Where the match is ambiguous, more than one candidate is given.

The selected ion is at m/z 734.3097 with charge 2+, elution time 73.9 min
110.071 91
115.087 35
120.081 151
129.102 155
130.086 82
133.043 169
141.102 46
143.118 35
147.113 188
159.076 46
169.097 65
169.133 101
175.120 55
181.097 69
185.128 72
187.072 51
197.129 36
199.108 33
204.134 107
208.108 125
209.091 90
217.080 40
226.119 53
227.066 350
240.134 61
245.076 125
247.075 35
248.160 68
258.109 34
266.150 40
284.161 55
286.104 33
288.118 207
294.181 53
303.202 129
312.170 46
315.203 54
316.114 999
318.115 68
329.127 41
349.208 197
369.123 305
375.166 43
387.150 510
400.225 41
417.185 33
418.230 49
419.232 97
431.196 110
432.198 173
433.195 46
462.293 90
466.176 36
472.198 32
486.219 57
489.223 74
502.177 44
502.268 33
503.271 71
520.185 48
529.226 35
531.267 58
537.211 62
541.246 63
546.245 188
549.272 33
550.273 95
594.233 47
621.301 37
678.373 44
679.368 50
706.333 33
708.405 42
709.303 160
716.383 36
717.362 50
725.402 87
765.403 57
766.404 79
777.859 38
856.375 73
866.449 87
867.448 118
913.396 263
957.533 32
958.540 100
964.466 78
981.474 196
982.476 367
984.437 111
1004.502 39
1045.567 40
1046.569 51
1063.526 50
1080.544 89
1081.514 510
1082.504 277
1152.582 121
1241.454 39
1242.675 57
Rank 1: EPC(cam)PAGFYGPGC(cam)R (confidence 99%)
Chemical formula: C63H90N18O19S2
Mass error: -1.5 ppm
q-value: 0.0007
Organism: Mus musculus
Residues the ladder does not order: E1-C3, P10-C12
Ions assigned: 120.081 -> imm(F), 133.043 -> imm(C(cam)), 175.120 -> y(1), 199.108 -> a(2), 209.091 -> b(2)-H2O, 369.123 -> b(3)-H2O, 466.176 -> b(4)-H2O, 472.198 -> y(4)-NH3, 489.223 -> y(4), 537.211 -> b(5)-H2O, 541.246 -> y(10)²⁺, 546.245 -> y(5), 594.233 -> b(6)-H2O, 709.303 -> y(6), 856.375 -> y(7), 913.396 -> y(8), 984.437 -> y(9)

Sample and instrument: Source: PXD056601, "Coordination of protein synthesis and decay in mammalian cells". Organism(s): Mus musculus. Peptides were generated by digestion with trypsin. Recorded with HCD fragmentation (instrument: Orbitrap Exploris 480).